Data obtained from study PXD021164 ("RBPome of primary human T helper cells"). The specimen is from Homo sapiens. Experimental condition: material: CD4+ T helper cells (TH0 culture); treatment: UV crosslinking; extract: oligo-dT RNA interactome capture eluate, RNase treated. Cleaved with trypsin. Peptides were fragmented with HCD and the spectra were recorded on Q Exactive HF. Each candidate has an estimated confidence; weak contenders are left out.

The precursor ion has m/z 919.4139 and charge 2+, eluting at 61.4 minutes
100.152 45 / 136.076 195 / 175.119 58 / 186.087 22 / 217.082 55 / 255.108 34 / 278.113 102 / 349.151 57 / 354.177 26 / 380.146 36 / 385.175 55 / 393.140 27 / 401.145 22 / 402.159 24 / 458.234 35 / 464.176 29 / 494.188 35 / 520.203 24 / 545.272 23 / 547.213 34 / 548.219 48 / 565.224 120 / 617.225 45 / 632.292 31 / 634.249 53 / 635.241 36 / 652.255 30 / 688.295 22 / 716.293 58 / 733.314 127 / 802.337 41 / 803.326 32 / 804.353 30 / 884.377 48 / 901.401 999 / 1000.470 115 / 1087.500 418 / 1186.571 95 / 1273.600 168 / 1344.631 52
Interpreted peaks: immonium Y at 136.076; y_1 at 175.119; internal-NA at 186.087; b_2 at 217.082; internal-YN at 278.113; internal-YNA at 349.151; b_3 at 380.146; internal-DYN at 393.140; y_4 at 458.234; internal-DYNA at 464.176; b_4 at 494.188; y_5 at 545.272; b_5-H2O at 547.213; b_5 at 565.224; y_6 at 632.292; b_6-H2O at 634.249; b_6 at 652.255; b_7-H2O at 733.314; y_7 at 804.353; y_8-NH3 at 884.377; y_8 at 901.401; y_9 at 1000.470; y_10 at 1087.500; y_11 at 1186.571; y_12 at 1273.600; y_13 at 1344.631
Peptide matches:
* TDYNASVSVPD[Carbamidomethyl]SSGPER | 85%
* something unlisted | 15%
Molecular formula: C75H116N22O32; Calculated monoisotopic mass: 1836.8126 Da; Precursor mass error: +0.4 ppm; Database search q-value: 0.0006; Protein match: Heterogeneous nuclear ribonucleoprotein K (HNRNPK, P61978); Protein positions: 70-86; Organism: Homo sapiens